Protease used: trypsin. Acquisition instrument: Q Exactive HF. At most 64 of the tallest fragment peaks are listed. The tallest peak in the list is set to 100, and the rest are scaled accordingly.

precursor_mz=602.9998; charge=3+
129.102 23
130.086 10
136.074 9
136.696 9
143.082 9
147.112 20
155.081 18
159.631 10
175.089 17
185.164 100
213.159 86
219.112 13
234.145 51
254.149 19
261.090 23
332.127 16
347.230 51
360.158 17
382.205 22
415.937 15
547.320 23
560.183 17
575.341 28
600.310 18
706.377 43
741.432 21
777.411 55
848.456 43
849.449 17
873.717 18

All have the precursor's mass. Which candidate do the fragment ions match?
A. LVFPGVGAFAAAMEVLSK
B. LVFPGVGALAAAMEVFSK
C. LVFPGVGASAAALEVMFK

A, namely LVFPGVGAFAAAMEVLSK.

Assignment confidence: almost certain
Ion assignments: 147.112 = y_1; 234.145 = y_2; 347.230 = y_3; 575.341 = y_5; 706.377 = y_6; 777.411 = y_7; 848.456 = y_8; 213.159 = b_2; 741.432 = b_8; 129.102 = y_1-H2O; 130.086 = y_1-NH3; 185.164 = a_2; 143.082 = int. AA; 155.081 = int. PG; 219.112 = int. AF; 254.149 = int. PGV; 261.090 = int. ME; 332.127 = int. AME; 360.158 = int. MEV